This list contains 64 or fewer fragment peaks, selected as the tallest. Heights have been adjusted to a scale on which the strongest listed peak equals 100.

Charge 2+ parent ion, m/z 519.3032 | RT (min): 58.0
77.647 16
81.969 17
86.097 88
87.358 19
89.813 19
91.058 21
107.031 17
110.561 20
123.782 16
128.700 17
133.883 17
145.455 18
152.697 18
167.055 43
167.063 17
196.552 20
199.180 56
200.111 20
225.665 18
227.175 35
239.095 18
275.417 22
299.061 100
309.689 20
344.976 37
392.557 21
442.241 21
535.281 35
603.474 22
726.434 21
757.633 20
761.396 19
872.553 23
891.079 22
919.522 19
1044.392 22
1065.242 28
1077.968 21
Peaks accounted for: y5 (535.28) | b2 (227.18) | a2 (199.18) | imm L/I (86.10)
Best candidate: LLIYTASTR
Match probability: 90%
Matched intensity: 21% | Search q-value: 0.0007

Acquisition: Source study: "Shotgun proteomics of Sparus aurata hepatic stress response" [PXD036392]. The sample was prepared from Sparus aurata. Sample conditions: material: liver; trial: net handling; time: 45 days. Digestion was done with trypsin. The peptides were measured on Q Exactive.